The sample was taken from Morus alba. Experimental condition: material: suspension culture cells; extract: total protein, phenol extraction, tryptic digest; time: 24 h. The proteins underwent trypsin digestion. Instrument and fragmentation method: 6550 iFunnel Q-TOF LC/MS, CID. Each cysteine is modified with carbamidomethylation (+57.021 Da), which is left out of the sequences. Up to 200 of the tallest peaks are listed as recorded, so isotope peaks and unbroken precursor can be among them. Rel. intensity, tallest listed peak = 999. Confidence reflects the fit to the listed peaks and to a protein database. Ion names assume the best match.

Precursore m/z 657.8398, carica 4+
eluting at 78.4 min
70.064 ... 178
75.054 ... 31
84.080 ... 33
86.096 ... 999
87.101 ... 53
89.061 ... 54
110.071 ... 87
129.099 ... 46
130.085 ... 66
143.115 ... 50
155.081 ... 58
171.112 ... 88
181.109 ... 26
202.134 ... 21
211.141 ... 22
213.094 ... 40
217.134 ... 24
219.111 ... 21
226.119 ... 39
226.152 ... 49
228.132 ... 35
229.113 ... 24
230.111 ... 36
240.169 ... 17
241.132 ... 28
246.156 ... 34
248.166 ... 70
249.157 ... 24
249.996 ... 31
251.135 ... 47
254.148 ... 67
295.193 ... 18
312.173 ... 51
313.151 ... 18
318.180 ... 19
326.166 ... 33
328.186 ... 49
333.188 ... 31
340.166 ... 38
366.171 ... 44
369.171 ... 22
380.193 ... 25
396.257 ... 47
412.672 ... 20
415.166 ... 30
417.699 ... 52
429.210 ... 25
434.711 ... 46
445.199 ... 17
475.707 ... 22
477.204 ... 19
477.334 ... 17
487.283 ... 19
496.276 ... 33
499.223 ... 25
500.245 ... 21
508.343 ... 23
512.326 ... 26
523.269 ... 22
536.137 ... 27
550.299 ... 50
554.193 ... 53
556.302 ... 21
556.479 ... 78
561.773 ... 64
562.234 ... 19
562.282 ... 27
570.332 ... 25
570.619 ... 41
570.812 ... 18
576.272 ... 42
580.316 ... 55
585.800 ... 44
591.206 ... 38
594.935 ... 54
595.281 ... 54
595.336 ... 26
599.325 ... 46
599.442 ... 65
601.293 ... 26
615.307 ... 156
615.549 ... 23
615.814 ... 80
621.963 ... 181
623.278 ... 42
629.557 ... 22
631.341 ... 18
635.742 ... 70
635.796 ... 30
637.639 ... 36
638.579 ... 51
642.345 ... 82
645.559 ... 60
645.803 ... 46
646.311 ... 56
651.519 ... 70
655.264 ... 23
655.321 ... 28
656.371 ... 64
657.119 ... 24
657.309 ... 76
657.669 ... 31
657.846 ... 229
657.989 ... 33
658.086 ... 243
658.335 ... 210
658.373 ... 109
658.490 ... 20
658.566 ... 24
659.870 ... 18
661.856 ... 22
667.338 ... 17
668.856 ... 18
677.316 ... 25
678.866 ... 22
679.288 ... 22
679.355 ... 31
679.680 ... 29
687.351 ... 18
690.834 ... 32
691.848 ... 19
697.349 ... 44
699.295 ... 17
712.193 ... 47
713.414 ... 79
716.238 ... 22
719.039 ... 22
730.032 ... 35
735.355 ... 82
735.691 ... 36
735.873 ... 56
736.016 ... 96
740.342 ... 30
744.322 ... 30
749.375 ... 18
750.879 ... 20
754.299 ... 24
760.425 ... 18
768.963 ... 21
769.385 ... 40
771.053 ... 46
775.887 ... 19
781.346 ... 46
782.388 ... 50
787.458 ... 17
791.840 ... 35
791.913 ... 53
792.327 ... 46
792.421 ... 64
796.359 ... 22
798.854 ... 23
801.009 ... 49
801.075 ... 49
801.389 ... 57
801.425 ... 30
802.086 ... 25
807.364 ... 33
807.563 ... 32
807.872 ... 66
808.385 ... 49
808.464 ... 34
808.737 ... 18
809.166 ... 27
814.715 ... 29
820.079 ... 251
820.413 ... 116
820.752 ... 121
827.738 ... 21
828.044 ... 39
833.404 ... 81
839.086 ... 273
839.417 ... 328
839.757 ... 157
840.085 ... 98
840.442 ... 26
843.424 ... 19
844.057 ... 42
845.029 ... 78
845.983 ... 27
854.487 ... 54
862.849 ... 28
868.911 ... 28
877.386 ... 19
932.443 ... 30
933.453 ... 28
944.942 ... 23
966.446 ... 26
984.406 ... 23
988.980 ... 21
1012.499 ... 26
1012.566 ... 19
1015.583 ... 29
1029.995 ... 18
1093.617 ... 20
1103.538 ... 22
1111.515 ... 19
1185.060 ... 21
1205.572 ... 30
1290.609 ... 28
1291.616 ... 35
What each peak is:
| m/z | ion |
|---|---|
| 318.180 | y3 +GNK |
| 1290.609 | y11 |
| 645.803 | y11++ |
| 500.245 | y13+++ +AH |
| 807.364 | y14++ +D |
| 576.272 | y15+++ +L |
| 932.443 | y16++ +H |
| 621.963 | y16+++ |
| 988.980 | y17++ +L |
| 697.349 | y18+++ +I |
| 801.075 | y21+++ +PVD |
| 820.079 | y22+++ +G |
| 615.307 | y22++++ |
| 839.086 | y23+++ +G |
| 171.112 | b2 +LG |
| 228.132 | b3 +G |
| 1015.583 | b10 |
| 775.887 | b15++ |
| 771.053 | b21+++ |
| 130.085 | y1-NH3 |
| 429.210 | y4-H2O |
| 798.854 | y14-NH3++ |
| 143.115 | a2 |
| 254.148 | GPV internal |
| 328.186 | VDI internal |
| 70.064 | imm. P |
| 84.080 | imm. K-NH3 |
| 86.096 | imm. L/I |
| 110.071 | imm. H |
| 820.413 | y22+++ isotope |
| 820.752 | y22+++ 2nd isotope |
| 839.417 | y23+++ isotope |
| 839.757 | y23+++ 2nd isotope |
| 840.085 | y23+++ 3rd isotope |
| 1291.616 | y11 isotope |
Matches:
#1 LGGPVDILHLDAHPDIYHAFEGNK, favoured, 75%
Precursor neutral mass: 2627.330 Da